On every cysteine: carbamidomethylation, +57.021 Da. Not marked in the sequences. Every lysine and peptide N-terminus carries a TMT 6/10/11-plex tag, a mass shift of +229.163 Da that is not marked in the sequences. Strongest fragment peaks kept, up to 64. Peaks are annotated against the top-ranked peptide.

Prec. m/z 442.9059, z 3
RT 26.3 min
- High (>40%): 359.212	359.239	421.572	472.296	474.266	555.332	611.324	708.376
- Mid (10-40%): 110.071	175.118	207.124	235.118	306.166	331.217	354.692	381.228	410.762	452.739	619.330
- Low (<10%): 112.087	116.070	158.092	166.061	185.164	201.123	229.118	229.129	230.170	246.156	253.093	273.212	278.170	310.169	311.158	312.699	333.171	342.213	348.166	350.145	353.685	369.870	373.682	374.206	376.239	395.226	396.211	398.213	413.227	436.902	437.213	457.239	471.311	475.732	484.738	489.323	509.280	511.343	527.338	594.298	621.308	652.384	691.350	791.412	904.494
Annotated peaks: 175.118 -> y1 +R | 246.156 -> y2 +A | 359.239 -> y3 +L | 474.266 -> y4 +D | 611.324 -> y5 +H | 306.166 -> y5²⁺ | 708.376 -> y6 +P | 354.692 -> y6²⁺ | 359.212 -> b1 +E | 472.296 -> b2 +L | 619.330 -> b3 +M[+15.9949] | 484.738 -> b6²⁺ +PHD | 158.092 -> y1-NH3 | 229.129 -> y2-NH3 | 342.213 -> y3-NH3 | 457.239 -> y4-NH3 | 594.298 -> y5-NH3 | 691.350 -> y6-NH3 | 791.412 -> y7-CH4SO | 904.494 -> y8-CH4SO | 555.332 -> b3-CH4SO | 652.384 -> b4-CH4SO | 475.732 -> b6-H2O²⁺ | 331.217 -> a1 | 421.572 -> p-CH4SO³⁺ | 436.902 -> p-H2O³⁺ | 201.123 -> internal DL-CO | 207.124 -> internal PH-CO | 229.118 -> internal DL | 235.118 -> internal PH | 253.093 -> internal HD | 350.145 -> internal PHD | 437.213 -> internal HDLA | 110.071 -> immonium H | 112.087 -> immonium R-NH3 | 230.170 -> intact tag
Assignment: ELM[+15.9949]PHDLAR
Confidence: near certain, 99%
Mods: oxidation on M3; Elemental formula: C54[13C]4H96N15[15N]O17S; Calculated mass: 1325.6965 Da; Precursor error: -0.4 ppm; Matched intensity: 84%; Bond coverage: 8 of 8; Source protein: Trifunctional enzyme subunit beta, mitochondrial (HADHB, A0ABI7XL76); Position in protein: 108-116; Species: Felis catus

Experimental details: Sampled organism(s): Felis catus. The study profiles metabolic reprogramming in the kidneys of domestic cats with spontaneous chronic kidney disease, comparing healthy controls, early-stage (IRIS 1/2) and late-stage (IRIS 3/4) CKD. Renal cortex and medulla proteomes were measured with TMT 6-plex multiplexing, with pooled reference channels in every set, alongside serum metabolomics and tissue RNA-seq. Sample details: material: kidney cortex. Enzyme used for proteolysis: trypsin. The mass spectrometer was Orbitrap Fusion Lumos.